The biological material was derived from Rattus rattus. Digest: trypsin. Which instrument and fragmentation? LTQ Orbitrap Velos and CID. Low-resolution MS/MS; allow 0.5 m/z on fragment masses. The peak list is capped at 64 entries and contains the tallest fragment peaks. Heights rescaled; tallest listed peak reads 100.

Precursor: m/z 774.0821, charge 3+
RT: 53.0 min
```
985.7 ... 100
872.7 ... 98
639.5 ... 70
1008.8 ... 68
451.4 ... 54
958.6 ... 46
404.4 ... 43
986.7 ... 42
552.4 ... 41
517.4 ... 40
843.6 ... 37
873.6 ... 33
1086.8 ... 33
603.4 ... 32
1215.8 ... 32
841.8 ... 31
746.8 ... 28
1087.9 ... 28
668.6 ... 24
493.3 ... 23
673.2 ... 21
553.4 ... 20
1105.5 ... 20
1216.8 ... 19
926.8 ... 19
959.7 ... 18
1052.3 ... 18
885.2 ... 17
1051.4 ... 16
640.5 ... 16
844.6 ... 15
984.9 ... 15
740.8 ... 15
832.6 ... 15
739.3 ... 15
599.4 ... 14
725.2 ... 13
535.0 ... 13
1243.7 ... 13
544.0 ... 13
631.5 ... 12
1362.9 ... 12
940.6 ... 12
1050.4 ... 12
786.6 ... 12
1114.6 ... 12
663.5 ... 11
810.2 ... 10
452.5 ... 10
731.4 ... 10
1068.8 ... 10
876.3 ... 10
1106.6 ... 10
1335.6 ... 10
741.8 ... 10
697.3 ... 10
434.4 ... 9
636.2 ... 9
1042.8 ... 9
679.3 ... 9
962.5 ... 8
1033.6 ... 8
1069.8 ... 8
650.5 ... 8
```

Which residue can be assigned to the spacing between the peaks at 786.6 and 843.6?
A difference of 57.0 is observed; it matches glycine (G), residue mass 57.0.

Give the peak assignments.
b1 (404.4) | y1-17 (434.4) | y1 (451.4) | y1 iso1 (452.5) | b2 (517.4) | b7-18^2+ (535.0) | b7^2+ (544.0) | y2 (552.4) | b8-18^2+ (599.4) | a3 (603.4) | b3 (631.5) | y3 (639.5) | y3 iso1 (640.5) | y9^2+ (668.6) | b9-18^2+ (673.2) | y10^2+ (725.2) | y4 (786.6) | b12-18^2+ (832.6) | b12^2+ (841.8) | y5 (843.6) | y5 iso1 (844.6) | b5 (872.7) | b5 iso1 (873.6) | b13^2+ (885.2) | b14-18^2+ (926.8) | y6-18 (940.6) | y6 (958.6) | y6 iso1 (959.7) | b6 (985.7) | b6 iso1 (986.7) | b7-18 (1068.8) | b7-18 iso1 (1069.8) | b7 (1086.8) | b7 iso1 (1087.9) | y7 (1105.5) | y7 iso1 (1106.6) | b8 (1215.8) | b8 iso1 (1216.8) | y9 (1335.6) | b9 (1362.9)

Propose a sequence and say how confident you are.
  [iTRAQ8plex]-VINQILTEM[Oxidation]DGM[Oxidation]STK[iTRAQ8plex] [99%]